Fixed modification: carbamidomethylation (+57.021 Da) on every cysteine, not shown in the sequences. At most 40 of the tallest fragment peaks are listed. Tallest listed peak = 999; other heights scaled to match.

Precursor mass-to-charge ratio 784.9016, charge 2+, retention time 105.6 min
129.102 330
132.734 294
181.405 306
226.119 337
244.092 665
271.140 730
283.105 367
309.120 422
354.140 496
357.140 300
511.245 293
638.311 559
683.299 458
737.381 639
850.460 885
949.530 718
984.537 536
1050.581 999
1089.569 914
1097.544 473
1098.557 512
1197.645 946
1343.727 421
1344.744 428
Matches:
* ENGAFTVLVDNYVK, confident
Modified residues: none
Chemical formula: C71H109N17O23
Theoretical neutral mass: 1567.7882 Da
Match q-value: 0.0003
Protein: Isoleucine--tRNA ligase, cytoplasmic (IARS1, P41252)
Residues: 301-314
Neutral mass: 1567.789 Da
Fragment annotation: y5 at 638.311, y6 at 737.381, y7 at 850.460, y8 at 949.530, y9 at 1050.581, y10 at 1197.645, b2 at 244.092, y1-H2O at 129.102, b3-H2O at 283.105, b4-H2O at 354.140

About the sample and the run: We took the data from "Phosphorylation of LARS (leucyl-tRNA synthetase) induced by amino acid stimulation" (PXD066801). The sample was prepared from Homo sapiens. The study asks which post-translational modifications leucyl-tRNA synthetase (LARS) acquires when cells are stimulated with amino acids, linked to its lysosomal, mTORC1-activating role. FLAG-tagged LARS expressed in HEK293T cells was affinity-purified after 24 h amino acid starvation or after 1 h amino acid restimulation, and the LARS gel band was analysed for phosphorylation. The sample: strain: HEK293T; material: cells; genotype: overexpression of FLAG-tagged LARS; extract: anti-FLAG affinity purification, in-gel digest of LARS band. Proteins were proteolysed with trypsin. The measurements were made on Orbitrap Eclipse.